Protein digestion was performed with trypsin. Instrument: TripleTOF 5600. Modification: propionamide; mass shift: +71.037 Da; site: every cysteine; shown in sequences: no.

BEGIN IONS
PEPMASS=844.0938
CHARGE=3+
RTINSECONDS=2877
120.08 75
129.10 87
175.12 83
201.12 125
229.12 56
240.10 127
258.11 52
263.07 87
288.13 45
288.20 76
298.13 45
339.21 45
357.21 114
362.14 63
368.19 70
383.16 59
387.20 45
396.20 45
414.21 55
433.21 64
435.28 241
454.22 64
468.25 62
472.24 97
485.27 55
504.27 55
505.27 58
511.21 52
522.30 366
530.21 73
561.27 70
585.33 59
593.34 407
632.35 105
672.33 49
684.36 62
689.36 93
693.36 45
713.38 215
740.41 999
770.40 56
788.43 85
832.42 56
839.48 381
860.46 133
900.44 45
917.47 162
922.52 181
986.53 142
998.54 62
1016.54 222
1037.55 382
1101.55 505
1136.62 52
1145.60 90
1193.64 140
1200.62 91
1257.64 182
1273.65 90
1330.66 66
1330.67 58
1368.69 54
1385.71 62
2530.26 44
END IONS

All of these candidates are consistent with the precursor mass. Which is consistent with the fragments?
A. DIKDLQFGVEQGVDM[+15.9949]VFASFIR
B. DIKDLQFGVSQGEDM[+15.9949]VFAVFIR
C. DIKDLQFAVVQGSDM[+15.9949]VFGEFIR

Answer: A

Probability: 0.99
Marked peaks:
120.08  imm F
175.12  y1
201.12  a2
229.12  b2
263.07  int. DM[+15.9949]
288.20  y2
339.21  b3-H2O
362.14  int. VDM[+15.9949]
433.21  int. FGVE
435.28  y3
454.22  b4-H2O
472.24  b4
505.27  y4-NH3
522.30  y4
585.33  b5
593.34  y5
684.36  y12-H2O++
693.36  y12++
713.38  b6
740.41  y6
839.48  y7
860.46  b7
900.44  b8-NH3
917.47  b8
922.52  y8-CH4SO
986.53  y8
998.54  b9-H2O
1016.54  b9
1037.55  y9-CH4SO
1101.55  y9
1136.62  y10-CH4SO
1145.60  b10
1193.64  y11-CH4SO
1200.62  y10
1257.64  y11
1273.65  b11
1330.67  b12
1368.69  y12-NH3
1385.71  y12